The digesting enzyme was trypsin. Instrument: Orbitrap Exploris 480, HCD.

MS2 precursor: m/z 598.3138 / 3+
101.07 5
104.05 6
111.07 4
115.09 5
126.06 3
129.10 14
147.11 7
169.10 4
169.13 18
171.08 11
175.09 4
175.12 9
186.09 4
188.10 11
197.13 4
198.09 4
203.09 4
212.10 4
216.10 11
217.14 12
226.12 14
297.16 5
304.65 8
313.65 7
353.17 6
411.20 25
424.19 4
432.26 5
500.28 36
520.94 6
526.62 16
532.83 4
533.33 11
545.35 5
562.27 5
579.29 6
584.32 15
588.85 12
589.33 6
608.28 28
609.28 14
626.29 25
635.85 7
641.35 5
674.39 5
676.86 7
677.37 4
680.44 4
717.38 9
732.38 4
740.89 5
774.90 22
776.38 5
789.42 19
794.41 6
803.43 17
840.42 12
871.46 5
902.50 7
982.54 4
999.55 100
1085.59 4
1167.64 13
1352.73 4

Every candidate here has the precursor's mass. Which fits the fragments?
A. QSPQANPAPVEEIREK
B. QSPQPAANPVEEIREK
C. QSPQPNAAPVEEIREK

A, QSPQANPAPVEEIREK.

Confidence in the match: firm, 99%
Peak identities: 147.11 = y1, 432.26 = y3, 545.35 = y4, 674.39 = y5, 803.43 = y6, 902.50 = y7, 999.55 = y8, 500.28 = y8²⁺, 1167.64 = y10, 584.32 = y10²⁺, 641.35 = y11²⁺, 1352.73 = y12, 676.86 = y12²⁺, 740.89 = y13²⁺, 789.42 = y14²⁺, 526.62 = y14³⁺, 216.10 = b2, 626.29 = b6, 129.10 = y1-H2O, 732.38 = y13-NH3²⁺, 198.09 = b2-H2O, 424.19 = b4-NH3, 608.28 = b6-H2O, 609.28 = b6-NH3, 776.38 = b8-H2O, 101.07 = a1, 188.10 = a2, 169.10 = internal-PA, 169.13 = internal-PV-CO, 186.09 = internal-AN, 197.13 = internal-PV, 212.10 = internal-NP, 226.12 = internal-PQ, 297.16 = internal-PQA, 411.20 = internal-PQAN, 579.29 = internal-PQANPA